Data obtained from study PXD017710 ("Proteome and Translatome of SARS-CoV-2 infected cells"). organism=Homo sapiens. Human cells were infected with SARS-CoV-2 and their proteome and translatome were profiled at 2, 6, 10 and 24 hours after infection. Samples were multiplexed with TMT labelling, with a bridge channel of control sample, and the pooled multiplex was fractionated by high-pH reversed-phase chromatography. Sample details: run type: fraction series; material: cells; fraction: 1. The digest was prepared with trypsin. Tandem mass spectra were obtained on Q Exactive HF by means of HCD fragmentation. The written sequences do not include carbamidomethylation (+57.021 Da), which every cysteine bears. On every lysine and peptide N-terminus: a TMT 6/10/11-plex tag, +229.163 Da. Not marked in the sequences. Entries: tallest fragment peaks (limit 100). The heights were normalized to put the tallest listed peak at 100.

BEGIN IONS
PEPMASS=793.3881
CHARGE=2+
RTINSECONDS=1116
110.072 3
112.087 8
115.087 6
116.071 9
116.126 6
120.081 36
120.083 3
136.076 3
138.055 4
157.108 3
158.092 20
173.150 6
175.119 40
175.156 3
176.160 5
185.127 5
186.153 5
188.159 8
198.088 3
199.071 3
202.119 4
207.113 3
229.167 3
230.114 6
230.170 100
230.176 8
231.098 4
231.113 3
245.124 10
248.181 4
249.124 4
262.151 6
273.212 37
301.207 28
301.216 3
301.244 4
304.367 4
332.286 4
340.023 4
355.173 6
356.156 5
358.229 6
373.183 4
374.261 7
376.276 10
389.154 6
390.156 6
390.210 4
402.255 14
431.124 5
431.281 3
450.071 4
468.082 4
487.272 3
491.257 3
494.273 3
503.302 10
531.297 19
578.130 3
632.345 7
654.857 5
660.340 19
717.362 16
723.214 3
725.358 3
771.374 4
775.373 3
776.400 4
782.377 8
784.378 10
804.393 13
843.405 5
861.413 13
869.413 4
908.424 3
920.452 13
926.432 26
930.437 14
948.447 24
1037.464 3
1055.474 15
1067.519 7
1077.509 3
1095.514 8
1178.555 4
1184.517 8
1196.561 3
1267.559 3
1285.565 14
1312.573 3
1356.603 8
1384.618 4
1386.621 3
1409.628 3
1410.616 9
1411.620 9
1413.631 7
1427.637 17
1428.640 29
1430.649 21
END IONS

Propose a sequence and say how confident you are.
ATEEGSGSFTQSR
Reliability: firm
Next best: none found

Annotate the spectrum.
{"immonium R-NH3": 112.087, "immonium F": 120.081, "y1-H2O": 157.108, "y1-NH3": 158.092, "y1": 175.119, "internal-TQ-CO": 202.119, "internal-TQ": 230.114, "intact tag": 230.170, "internal-TE": 231.098, "internal-FT-H2O": 231.113, "y2-NH3": 245.124, "internal-FT": 249.124, "y2": 262.151, "a1": 273.212, "b1": 301.207, "y3-NH3": 373.183, "a2": 374.261, "y3": 390.210, "b2": 402.255, "y4": 491.257, "a3": 503.302, "b3": 531.297, "a4": 632.345, "b4": 660.340, "b5": 717.362, "y6": 725.358, "a6": 776.400, "y7": 782.377, "precursor-H2O(2+)": 784.378, "b6": 804.393, "b7-H2O": 843.405, "b7": 861.413, "y8": 869.413, "y9-H2O": 908.424, "a8": 920.452, "y9": 926.432, "b8-H2O": 930.437, "b8": 948.447, "y10-H2O": 1037.464, "y10": 1055.474, "a9": 1067.519, "b9-H2O": 1077.509, "b9": 1095.514, "b10-H2O": 1178.555, "y11": 1184.517, "b10": 1196.561, "y12-H2O": 1267.559, "y12": 1285.565}

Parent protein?
Semaphorin-4G (SEMA4G, Q9NTN9), residues 246 to 258.

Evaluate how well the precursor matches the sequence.
Error in ppm: +2.1 (calculated m/z 793.3864).

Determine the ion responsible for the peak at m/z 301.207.
The ion b1 accounts for m/z 301.207: the first residue (A), charge 1+.

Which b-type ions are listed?
b1, b2, b3, b4, b5, b6, b7, b8, b9 and b10.